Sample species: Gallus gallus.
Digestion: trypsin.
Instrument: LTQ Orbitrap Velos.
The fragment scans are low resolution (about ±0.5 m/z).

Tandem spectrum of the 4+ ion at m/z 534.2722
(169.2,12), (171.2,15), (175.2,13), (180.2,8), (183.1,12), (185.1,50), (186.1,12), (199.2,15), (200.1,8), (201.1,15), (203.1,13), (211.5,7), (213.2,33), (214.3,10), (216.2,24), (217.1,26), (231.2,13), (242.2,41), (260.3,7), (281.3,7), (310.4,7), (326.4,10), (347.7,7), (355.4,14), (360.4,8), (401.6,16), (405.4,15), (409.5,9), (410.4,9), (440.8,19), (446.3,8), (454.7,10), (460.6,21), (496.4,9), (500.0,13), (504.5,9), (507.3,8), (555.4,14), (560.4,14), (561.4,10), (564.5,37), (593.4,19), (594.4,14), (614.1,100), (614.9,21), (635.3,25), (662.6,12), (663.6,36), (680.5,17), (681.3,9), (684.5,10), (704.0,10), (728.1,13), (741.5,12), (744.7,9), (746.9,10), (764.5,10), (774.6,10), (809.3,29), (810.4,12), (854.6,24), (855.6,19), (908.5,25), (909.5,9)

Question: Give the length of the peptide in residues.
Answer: The peptide is 19 residues long.

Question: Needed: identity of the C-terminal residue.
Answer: Lysine, written K.

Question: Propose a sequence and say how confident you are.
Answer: SKEFTSEVVEQSIHESIGK 99%

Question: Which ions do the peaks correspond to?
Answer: 500.0 is y9^2+ | 564.5 is y10^2+ | 614.1 is y11^2+ | 663.6 is y12^2+ | 728.1 is y13^2+ | 216.2 is b2 | 593.4 is b5 | 680.5 is b6 | 809.3 is b7 | 405.4 is b7^2+ | 908.5 is b8 | 504.5 is b9^2+ | 199.2 is b2-NH3 | 681.3 is b6 iso1 | 810.4 is b7 iso1

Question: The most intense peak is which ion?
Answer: The signal at m/z 614.1 corresponds to y11^2+, namely the last 11 residues (VEQSIHESIGK), charge 2+.